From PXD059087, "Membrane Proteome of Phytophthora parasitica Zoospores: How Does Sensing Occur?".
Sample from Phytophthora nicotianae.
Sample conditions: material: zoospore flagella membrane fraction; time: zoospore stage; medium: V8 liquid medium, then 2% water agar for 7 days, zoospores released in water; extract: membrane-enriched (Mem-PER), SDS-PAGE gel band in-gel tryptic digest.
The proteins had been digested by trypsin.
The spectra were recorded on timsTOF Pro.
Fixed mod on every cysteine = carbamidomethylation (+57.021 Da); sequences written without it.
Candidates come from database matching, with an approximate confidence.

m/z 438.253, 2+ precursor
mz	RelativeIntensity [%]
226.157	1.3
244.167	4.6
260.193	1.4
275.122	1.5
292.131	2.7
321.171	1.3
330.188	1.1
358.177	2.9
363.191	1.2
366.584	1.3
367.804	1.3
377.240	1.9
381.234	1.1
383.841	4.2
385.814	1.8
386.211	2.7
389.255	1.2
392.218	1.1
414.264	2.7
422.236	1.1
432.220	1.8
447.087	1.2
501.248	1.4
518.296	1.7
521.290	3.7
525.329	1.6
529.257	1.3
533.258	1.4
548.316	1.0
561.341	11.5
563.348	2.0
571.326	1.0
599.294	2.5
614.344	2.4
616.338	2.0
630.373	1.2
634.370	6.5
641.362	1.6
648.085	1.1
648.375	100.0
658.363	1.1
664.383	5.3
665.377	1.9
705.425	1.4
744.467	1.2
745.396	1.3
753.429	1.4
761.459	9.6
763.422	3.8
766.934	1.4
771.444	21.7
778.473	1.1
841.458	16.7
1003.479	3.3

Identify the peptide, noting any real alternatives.
NLSFGLPK [0.99]

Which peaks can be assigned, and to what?
648.375: y6
561.341: y5
761.459: y7
244.167: y2
292.131: int(SFG)
501.248: b5-18
226.157: y2-18
381.234: y7(2+)

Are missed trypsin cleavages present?
No missed sites.

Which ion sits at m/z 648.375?
The peak at m/z 648.375 is y6: the last 6 residues (SFGLPK), charge 1+.

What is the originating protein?
ABC transporter domain-containing protein (L914_08969, W2NBW0), residues 1562 to 1569; the same sequence is also encoded elsewhere (other genes: 3).